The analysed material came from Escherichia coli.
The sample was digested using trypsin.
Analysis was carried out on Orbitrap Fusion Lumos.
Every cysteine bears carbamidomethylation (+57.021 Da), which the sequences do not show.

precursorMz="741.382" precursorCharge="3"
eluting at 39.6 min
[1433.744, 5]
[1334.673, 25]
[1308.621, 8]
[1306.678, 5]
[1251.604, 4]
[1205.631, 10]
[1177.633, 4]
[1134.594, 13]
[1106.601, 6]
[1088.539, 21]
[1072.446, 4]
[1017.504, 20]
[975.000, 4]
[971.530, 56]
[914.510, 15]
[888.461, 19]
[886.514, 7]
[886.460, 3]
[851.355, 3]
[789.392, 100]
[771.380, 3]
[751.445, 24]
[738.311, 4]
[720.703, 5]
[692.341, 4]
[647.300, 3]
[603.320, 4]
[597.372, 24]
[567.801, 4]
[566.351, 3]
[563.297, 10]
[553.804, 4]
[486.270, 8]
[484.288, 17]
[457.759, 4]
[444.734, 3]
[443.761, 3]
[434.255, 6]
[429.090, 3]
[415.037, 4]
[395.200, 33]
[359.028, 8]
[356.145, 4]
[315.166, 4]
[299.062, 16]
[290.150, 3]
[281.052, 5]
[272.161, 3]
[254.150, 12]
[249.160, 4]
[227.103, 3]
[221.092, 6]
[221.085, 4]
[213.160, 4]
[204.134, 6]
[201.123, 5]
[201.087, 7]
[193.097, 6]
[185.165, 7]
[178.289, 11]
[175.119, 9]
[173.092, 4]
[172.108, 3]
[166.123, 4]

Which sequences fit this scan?
#1 RLVDLPGYGYAEVPEEMKR (almost certain)

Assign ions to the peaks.
173.092: internal AE-28 | 175.119: y1 | 185.165: internal LV-28 | 193.097: internal GY-28 | 201.087: internal AE | 213.160: internal LV | 221.092: internal GY | 227.103: internal PE | 356.145: internal PEE | 395.200: y6^2 | 434.255: y3 | 444.734: y7^2 | 457.759: b8^2 | 484.288: b4 | 486.270: b9^2 | 563.297: y4 | 567.801: b10^2 | 597.372: b5 | 603.320: b11^2 | 692.341: y5 | 751.445: b7 | 771.380: y6-18 | 789.392: y6 | 886.514: a8 | 888.461: y7 | 914.510: b8 | 971.530: b9 | 1017.504: y8 | 1088.539: y9 | 1106.601: a10 | 1134.594: b10 | 1177.633: a11 | 1205.631: b11 | 1251.604: y10 | 1306.678: a12 | 1308.621: y11 | 1334.673: b12 | 1433.744: b13

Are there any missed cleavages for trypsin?
2 left uncut: after R1 and K18.